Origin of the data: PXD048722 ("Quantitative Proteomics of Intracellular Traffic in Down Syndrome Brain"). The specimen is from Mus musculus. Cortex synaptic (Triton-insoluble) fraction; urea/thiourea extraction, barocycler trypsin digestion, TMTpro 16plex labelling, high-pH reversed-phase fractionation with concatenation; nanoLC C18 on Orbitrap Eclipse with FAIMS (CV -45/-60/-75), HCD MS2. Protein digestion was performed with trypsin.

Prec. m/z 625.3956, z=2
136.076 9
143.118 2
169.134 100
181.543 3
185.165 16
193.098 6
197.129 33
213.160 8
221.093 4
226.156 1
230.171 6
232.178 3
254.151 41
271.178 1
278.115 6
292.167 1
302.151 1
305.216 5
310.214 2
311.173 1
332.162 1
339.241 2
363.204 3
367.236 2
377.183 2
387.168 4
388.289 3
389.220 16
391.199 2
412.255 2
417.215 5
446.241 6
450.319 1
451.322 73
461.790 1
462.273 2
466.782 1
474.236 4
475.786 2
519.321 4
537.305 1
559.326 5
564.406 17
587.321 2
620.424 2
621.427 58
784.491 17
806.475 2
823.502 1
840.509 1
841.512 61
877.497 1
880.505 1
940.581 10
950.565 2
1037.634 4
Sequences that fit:
1) LVPVGYGIK[TMTpro] (prob. 0.99)
Modified residues: a TMTpro tag on K9 | Formula: C54[13C]7H101N11[15N]2O14 | Precursor error: -0.0 ppm | Explained intensity: 85% | Cleavages seen: 7 of 8
Annotation: 136.08 -> immonium Y | 169.13 -> VP-CO internal | 185.17 -> a(2) | 193.10 -> GY-CO internal | 197.13 -> VP internal | 213.16 -> b(2) | 221.09 -> GY internal | 254.15 -> PVG internal | 278.12 -> GYG internal | 305.22 -> intact tag | 310.21 -> b(3) | 377.18 -> VGYG internal | 391.20 -> GYGI internal | 417.22 -> PVGY internal | 451.32 -> y(1) | 474.24 -> PVGYG internal | 519.32 -> y(7) 2+ | 564.41 -> y(2) | 587.32 -> PVGYGI internal | 621.43 -> y(3) | 784.49 -> y(4) | 841.51 -> y(5) | 940.58 -> y(6) | 1037.63 -> y(7)